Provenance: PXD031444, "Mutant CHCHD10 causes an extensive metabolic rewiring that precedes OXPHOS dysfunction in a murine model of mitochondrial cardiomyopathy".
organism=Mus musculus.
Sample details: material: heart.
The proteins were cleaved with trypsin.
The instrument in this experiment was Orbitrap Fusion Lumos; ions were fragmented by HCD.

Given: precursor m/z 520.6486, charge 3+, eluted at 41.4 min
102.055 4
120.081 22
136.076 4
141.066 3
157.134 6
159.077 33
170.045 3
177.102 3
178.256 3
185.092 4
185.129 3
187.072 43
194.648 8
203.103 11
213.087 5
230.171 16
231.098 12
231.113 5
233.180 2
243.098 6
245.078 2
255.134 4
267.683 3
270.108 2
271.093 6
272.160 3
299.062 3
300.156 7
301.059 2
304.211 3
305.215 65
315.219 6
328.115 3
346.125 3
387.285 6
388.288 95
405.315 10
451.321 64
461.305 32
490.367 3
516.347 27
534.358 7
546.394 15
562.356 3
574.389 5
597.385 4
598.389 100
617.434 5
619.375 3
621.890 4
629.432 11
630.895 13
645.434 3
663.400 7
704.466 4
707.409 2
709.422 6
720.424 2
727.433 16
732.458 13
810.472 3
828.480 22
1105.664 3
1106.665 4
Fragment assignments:
102.055: E immonium
120.081: F immonium
157.134: int(AL-28)
159.077: a2
185.129: int(AL)
187.072: b2
203.103: int(TE-28)
213.087: int(TE-18)
231.098: int(TE)
272.160: a3
300.156: b3
305.215: intact tag
451.321: y1
516.347: int(K(tmtpro)T-18)
534.358: int(K(tmtpro)T)
546.394: int(LK(tmtpro))
598.389: y2
617.434: int(ALK(tmtpro))
621.890: y5-18^2
630.895: y5^2
663.400: int(K(tmtpro)TE)
704.466: a4
709.422: y3-18
727.433: y3
732.458: b4
810.472: y4-18
828.480: y4
Top candidate: DALK(tmtpro)TEFK(tmtpro)
Match confidence: 0.99
Modifications: a TMTpro tag on K4 and a TMTpro tag on K8
Calculated monoisotopic mass: 1558.9216 Da
Precursor error: +1.5 ppm
Source protein: ATP synthase F(1) complex subunit epsilon, mitochondrial (Atp5f1e, P56382)
Species: Mus musculus
Order not fixed by the main ion series: D1-A2